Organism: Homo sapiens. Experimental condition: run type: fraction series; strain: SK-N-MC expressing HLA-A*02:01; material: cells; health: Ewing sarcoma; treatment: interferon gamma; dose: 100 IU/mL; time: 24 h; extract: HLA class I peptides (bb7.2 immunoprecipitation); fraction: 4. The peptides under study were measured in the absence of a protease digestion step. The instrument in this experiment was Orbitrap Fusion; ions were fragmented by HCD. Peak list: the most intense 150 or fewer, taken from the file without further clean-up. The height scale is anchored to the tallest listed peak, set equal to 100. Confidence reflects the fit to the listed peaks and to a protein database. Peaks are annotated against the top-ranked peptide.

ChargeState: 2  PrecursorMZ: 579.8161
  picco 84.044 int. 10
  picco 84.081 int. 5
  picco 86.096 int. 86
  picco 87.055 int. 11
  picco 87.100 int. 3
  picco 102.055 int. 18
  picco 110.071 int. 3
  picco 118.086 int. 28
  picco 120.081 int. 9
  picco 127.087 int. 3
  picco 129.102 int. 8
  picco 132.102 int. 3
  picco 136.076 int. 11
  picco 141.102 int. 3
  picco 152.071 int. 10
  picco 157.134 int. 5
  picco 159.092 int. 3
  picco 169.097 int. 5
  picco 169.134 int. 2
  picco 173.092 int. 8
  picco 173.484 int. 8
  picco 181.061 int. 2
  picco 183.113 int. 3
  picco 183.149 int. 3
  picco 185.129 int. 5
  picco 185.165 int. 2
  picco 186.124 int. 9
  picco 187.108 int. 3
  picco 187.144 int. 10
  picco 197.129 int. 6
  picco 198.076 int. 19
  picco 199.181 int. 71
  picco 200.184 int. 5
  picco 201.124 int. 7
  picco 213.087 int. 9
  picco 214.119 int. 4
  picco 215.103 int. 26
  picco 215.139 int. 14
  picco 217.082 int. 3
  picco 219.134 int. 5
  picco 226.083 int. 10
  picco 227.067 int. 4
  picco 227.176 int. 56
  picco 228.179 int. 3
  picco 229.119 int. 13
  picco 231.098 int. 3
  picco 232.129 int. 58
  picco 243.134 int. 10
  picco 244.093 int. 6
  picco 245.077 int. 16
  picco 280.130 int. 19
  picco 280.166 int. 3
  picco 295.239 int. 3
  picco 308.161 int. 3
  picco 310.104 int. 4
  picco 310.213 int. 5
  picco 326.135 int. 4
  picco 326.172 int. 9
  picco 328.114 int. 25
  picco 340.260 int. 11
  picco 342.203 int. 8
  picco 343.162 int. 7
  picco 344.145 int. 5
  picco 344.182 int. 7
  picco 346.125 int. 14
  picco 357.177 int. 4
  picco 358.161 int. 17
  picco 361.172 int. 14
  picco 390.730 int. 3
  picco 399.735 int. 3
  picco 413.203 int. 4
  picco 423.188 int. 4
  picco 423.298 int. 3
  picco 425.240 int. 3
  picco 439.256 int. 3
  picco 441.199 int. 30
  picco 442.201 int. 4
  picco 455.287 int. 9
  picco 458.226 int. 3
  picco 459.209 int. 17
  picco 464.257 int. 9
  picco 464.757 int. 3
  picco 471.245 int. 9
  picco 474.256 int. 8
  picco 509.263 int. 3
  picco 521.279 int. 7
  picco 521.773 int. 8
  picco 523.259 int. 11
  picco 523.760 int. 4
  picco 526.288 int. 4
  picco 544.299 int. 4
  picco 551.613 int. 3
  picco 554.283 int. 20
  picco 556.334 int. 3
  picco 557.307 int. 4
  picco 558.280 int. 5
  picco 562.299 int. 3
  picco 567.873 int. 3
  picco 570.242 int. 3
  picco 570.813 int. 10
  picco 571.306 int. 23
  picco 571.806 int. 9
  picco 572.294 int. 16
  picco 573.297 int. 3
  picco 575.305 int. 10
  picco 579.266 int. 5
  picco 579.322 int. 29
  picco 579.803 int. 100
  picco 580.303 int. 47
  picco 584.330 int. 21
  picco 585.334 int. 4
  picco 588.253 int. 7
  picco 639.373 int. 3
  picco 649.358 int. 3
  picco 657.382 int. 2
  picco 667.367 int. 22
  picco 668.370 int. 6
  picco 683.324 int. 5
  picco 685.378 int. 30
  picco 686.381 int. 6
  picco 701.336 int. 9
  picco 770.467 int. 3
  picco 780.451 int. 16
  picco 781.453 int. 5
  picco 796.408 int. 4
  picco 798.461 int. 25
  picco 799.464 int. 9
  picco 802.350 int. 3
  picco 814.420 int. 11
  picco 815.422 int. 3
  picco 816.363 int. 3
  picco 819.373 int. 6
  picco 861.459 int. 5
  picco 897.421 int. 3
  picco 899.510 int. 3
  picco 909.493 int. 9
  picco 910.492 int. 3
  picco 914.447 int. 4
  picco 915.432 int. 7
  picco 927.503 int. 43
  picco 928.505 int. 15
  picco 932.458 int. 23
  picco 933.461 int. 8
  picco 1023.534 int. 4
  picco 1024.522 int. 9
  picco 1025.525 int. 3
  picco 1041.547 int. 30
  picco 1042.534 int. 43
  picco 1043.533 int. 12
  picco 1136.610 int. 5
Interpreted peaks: Imm-E-H2O at 84.044; Imm-L/I at 86.096; Imm-N at 87.055; Imm-L/I 13C at 87.100; Imm-E at 102.055; y1 at 118.086; int TL-CO at 187.144; int TL-H2O at 197.129; a2 at 199.181; a2 13C at 200.184; int LD-CO at 201.124; int ET-H2O at 213.087; y2-H2O at 214.119; y2-NH3 at 215.103; int TL at 215.139; int DE-CO at 217.082; int EN-H2O at 226.083; int DE-H2O at 227.067; b2 at 227.176; b2 13C at 228.179; int LD at 229.119; int ET at 231.098; y2 at 232.129; int LE at 243.134; int EN at 244.093; int DE at 245.077; int ETL-H2O at 326.172; int DET-H2O at 328.114; b3 at 340.260; int ILD at 342.203; y3-H2O at 343.162; y3-NH3 at 344.145; int ETL at 344.182; int DET at 346.125; int LEN at 357.177; int LDE at 358.161; y3 at 361.172; b4 at 455.287; int TLEN at 458.226; int LDET at 459.209; int ILDE at 471.245; y4 at 474.256; a5 at 556.334; y5-NH3 at 558.280; p-H2O 2+ at 570.813; p-NH3 2+ at 571.306; p-NH3 2+ 13C at 571.806; y5 at 575.305; b5 at 584.330; b5 13C at 585.334; a6 at 657.382; b6-H2O at 667.367; b6-H2O 13C at 668.370; b6 at 685.378; b6 13C at 686.381; a7 at 770.467; b7-H2O at 780.451; b7-H2O 13C at 781.453; b7 at 798.461; b7 13C at 799.464; y7-NH3 at 802.350; y7 at 819.373; a8 at 899.510; b8-H2O at 909.493; b8-H2O 13C at 910.492; y8-H2O at 914.447; y8-NH3 at 915.432; b8 at 927.503; b8 13C at 928.505; y8 at 932.458; y8 13C at 933.461; b9-H2O at 1023.534; b9-NH3 at 1024.522; b9-NH3 13C at 1025.525; b9 at 1041.547
Best match: IILDETLENV
How sure: confident
Calculated mass: 1157.6180 Da
Matched intensity: 62%
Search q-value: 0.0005
Species: Homo sapiens
Precursor neutral mass: 1157.618 Da
Order not fixed by the main ion series: none